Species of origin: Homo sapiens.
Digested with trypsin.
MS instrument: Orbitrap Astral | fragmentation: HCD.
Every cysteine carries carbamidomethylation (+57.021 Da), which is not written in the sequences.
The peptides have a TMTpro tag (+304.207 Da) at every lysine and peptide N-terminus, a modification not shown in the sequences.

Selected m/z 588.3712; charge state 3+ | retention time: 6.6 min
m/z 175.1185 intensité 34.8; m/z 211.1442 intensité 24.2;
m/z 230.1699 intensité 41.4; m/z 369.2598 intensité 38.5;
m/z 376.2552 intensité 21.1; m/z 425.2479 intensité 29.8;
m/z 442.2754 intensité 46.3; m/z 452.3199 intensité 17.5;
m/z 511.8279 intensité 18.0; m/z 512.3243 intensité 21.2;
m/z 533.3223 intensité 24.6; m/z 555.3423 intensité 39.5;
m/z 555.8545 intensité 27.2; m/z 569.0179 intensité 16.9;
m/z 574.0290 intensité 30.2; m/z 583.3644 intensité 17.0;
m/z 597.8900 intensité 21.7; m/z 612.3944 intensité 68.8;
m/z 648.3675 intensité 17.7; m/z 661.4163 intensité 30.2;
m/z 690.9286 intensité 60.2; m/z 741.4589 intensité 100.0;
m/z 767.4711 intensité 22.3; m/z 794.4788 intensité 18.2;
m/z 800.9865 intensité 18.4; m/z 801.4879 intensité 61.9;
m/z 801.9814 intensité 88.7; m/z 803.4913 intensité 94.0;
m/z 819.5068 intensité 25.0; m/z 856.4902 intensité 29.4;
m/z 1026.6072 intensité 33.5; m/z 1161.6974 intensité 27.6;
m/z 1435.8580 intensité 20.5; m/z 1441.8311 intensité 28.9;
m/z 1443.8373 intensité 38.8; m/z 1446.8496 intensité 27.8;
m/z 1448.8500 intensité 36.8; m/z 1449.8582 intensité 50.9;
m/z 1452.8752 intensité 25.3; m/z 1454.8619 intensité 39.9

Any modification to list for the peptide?
No reportable modification.

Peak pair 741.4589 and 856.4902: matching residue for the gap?
Measured gap 115.0313 versus residue mass 115.0269: a match to aspartate (D).

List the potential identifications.
KAVDSLVPIGR, probability 0.99

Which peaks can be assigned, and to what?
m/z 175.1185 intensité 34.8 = y1; m/z 211.1442 intensité 24.2 = ?;
m/z 230.1699 intensité 41.4 = ?; m/z 369.2598 intensité 38.5 = b1^2;
m/z 376.2552 intensité 21.1 = ?; m/z 425.2479 intensité 29.8 = y4-17;
m/z 442.2754 intensité 46.3 = y4; m/z 452.3199 intensité 17.5 = ?;
m/z 511.8279 intensité 18.0 = b4^2; m/z 512.3243 intensité 21.2 = ?;
m/z 533.3223 intensité 24.6 = ?; m/z 555.3423 intensité 39.5 = b5^2;
m/z 555.8545 intensité 27.2 = ?; m/z 569.0179 intensité 16.9 = ?;
m/z 574.0290 intensité 30.2 = ?; m/z 583.3644 intensité 17.0 = ?;
m/z 597.8900 intensité 21.7 = ?; m/z 612.3944 intensité 68.8 = ?;
m/z 648.3675 intensité 17.7 = ?; m/z 661.4163 intensité 30.2 = b7^2;
m/z 690.9286 intensité 60.2 = ?; m/z 741.4589 intensité 100.0 = y7;
m/z 767.4711 intensité 22.3 = ?; m/z 794.4788 intensité 18.2 = ?;
m/z 800.9865 intensité 18.4 = ?; m/z 801.4879 intensité 61.9 = ?;
m/z 801.9814 intensité 88.7 = ?; m/z 803.4913 intensité 94.0 = ?;
m/z 819.5068 intensité 25.0 = ?; m/z 856.4902 intensité 29.4 = y8;
m/z 1026.6072 intensité 33.5 = ?; m/z 1161.6974 intensité 27.6 = ?;
m/z 1435.8580 intensité 20.5 = ?; m/z 1441.8311 intensité 28.9 = ?;
m/z 1443.8373 intensité 38.8 = ?; m/z 1446.8496 intensité 27.8 = ?;
m/z 1448.8500 intensité 36.8 = ?; m/z 1449.8582 intensité 50.9 = ?;
m/z 1452.8752 intensité 25.3 = ?; m/z 1454.8619 intensité 39.9 = ?

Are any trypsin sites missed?
The count is 1, after K1.

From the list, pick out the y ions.
y1, y4, y7 and y8.